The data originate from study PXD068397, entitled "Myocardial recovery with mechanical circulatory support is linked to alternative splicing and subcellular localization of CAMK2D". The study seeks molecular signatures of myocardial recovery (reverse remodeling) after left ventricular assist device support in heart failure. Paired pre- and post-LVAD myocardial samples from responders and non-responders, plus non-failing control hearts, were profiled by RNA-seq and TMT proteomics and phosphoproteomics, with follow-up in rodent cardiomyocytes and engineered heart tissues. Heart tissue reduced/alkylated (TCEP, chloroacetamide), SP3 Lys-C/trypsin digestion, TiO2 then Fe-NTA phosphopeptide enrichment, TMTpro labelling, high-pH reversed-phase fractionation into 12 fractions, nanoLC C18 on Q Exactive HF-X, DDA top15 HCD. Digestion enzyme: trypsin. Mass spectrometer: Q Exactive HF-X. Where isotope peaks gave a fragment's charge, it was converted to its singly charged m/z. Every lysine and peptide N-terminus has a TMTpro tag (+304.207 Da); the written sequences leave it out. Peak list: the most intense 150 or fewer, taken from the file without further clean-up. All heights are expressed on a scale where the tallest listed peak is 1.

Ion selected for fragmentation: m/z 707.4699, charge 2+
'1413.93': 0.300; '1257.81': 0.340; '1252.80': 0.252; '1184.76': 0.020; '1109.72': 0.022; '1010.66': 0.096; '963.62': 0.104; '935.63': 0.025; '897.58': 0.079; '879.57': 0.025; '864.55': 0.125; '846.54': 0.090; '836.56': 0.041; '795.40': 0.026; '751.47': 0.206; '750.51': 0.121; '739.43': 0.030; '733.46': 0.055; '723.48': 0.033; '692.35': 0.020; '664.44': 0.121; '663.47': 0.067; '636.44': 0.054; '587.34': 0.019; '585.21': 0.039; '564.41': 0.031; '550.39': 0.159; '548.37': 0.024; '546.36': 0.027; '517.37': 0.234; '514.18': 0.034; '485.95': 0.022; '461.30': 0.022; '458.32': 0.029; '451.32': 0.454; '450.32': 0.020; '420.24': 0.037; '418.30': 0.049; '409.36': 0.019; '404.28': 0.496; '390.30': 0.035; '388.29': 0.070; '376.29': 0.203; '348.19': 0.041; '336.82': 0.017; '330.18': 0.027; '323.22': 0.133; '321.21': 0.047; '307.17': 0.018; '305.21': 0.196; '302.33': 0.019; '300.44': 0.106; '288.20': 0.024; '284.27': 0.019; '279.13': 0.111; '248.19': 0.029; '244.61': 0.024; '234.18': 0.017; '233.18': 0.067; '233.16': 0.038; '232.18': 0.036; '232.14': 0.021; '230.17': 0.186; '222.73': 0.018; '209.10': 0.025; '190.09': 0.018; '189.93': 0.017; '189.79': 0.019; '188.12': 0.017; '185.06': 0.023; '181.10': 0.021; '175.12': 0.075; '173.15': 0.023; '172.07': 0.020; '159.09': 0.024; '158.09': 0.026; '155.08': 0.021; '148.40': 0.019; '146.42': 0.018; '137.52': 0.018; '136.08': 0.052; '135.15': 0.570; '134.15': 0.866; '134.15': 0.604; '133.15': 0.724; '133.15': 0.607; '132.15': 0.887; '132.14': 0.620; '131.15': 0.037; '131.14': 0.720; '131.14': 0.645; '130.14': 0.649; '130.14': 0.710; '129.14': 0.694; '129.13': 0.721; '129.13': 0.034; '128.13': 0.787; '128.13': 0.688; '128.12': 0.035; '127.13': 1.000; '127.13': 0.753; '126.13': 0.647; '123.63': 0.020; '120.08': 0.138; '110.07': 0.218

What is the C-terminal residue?
Lysine (K).

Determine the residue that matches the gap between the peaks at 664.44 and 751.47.
The step is 87.03; serine (S) has residue mass 87.03 and matches it.

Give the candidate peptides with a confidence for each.
VLFSLVK (secure)

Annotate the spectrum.
120.08 -> imm F; 126.13 -> reporter ion; 127.13 -> reporter ion; 127.13 -> reporter ion; 128.12 -> reporter ion; 128.13 -> reporter ion; 128.13 -> reporter ion; 129.13 -> reporter ion; 129.13 -> reporter ion; 129.14 -> reporter ion; 130.14 -> reporter ion; 130.14 -> reporter ion; 131.14 -> reporter ion; 131.14 -> reporter ion; 131.15 -> reporter ion; 132.14 -> reporter ion; 132.15 -> reporter ion; 133.15 -> reporter ion; 133.15 -> reporter ion; 134.15 -> reporter ion; 134.15 -> reporter ion; 135.15 -> reporter ion; 305.21 -> cleaved tag; 330.18 -> internal LFS-H2O; 348.19 -> internal LFS; 376.29 -> a(1); 404.28 -> b(1); 451.32 -> y(1); 517.37 -> b(2); 550.39 -> y(2); 636.44 -> a(3); 663.47 -> y(3); 664.44 -> b(3); 723.48 -> a(4); 733.46 -> b(4)-H2O; 750.51 -> y(4); 751.47 -> b(4); 836.56 -> a(5); 846.54 -> b(5)-H2O; 864.55 -> b(5); 897.58 -> y(5); 935.63 -> a(6); 963.62 -> b(6); 1010.66 -> y(6); 1413.93 -> parent

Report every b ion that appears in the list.
b1, b2, b3, b4, b5 and b6.

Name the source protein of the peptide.
Cullin-7 (CUL7, Q14999), residues 249 to 255.

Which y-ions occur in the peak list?
y1, y2, y3, y4, y5 and y6.

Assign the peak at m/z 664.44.
That peak, m/z 664.44, is b(3): the first 3 residues (VLF), charge 1+.